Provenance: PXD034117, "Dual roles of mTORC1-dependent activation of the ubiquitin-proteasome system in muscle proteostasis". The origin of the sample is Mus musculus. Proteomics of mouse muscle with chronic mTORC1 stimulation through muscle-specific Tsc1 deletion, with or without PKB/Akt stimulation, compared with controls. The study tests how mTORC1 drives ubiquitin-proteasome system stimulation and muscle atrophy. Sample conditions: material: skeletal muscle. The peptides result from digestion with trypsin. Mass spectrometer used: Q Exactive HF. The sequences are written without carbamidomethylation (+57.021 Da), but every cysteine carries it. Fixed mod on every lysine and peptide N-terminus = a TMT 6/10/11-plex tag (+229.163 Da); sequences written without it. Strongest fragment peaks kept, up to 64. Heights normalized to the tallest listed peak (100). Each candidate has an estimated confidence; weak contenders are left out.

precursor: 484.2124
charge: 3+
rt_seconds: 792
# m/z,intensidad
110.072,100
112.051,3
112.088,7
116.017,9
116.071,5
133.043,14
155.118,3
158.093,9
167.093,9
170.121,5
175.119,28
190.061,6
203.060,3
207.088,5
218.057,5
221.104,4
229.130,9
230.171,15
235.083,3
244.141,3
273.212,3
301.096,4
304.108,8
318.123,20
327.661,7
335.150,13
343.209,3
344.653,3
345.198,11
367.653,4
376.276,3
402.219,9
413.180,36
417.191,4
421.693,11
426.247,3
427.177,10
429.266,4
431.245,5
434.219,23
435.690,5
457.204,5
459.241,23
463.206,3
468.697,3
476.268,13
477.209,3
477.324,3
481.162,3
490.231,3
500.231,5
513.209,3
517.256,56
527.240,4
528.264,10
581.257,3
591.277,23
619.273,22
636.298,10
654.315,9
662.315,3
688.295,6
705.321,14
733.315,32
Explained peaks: 175.119 y1 +R; 335.150 y2 +C; 434.219 y3 +V; 581.257 y4 +M[+15.9949]; 345.198 b1 +D; 402.219 b2 +G; 459.241 b3 +G; 619.273 b4 +C; 733.315 b5 +N; 435.690 b6(2+) +H; 158.093 y1-NH3; 318.123 y2-NH3; 417.191 y3-NH3; 517.256 y4-CH4SO; 654.315 y5-CH4SO; 427.177 b6-NH3(2+); 431.245 a3; 591.277 a4; 705.321 a5; 110.072 imm. H; 112.088 imm. R-NH3; 133.043 imm. C(cam); 230.171 tag ion
Candidates, best first: {"DGGCNHM[+15.9949]VCR": "99%"}
Mods: oxidation on M7
Mass error: +2.7 ppm
Backbone bonds with an ion: 9 of 9
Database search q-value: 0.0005
Observed mass: 1449.615 Da